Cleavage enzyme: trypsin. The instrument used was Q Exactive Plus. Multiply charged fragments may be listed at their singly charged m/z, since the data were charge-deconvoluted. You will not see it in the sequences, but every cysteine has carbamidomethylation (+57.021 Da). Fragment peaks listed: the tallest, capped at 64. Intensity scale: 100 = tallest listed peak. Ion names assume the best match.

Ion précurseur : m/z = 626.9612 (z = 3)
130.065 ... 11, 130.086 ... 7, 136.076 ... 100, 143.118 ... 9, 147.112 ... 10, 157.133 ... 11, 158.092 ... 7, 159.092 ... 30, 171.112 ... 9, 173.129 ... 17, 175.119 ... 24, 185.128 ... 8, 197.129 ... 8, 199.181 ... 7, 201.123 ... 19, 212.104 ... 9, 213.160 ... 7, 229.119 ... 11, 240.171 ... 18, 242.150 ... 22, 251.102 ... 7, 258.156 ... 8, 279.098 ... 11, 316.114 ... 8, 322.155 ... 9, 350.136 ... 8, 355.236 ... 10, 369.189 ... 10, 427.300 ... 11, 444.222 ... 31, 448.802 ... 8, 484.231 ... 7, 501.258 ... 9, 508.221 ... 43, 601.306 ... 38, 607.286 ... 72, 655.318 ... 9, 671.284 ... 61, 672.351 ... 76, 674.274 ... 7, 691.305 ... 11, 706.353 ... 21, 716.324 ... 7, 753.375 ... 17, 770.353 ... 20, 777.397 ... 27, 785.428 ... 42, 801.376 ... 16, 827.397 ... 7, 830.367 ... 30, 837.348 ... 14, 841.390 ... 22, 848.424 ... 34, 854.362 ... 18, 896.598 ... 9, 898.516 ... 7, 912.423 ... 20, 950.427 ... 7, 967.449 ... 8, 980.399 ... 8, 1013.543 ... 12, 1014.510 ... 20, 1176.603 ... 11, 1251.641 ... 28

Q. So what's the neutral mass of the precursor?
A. 1877.862 Da, i.e. (m/z − 1.00728) × 3.

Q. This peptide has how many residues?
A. Residue count: 16.

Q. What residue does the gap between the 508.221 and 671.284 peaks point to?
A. The residue mass of tyrosine (Y) is 163.063, which matches the gap of 163.063.

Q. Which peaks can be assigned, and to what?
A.
mz,ion
175.119,y1 +R
322.155,y2 +M[+15.9949]
508.221,y4 +GE
671.284,y5 +Y
770.353,y6 +V
841.390,y7 +A
912.423,y8 +A
279.098,b2 +YD
350.136,b3 +A
691.305,b6 +NNI
854.362,b7 +Y
967.449,b8 +L
158.092,y1-NH3
258.156,y2-CH4SO
444.222,y4-CH4SO
607.286,y5-CH4SO
706.353,y6-CH4SO
777.397,y7-CH4SO
848.424,y8-CH4SO
674.274,b6-NH3
837.348,b7-NH3
950.427,b8-NH3
251.102,a2
242.150,int(AAV)
355.236,int(LAAV)
136.076,immonium Y

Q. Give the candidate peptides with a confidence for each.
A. YDANNIYLAAVYGEM[+15.9949]R 0.99

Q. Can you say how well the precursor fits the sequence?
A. Calculated m/z: 626.9612; error: 0.0 ppm.

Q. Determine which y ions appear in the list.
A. y1, y2, y4, y5, y6, y7 and y8.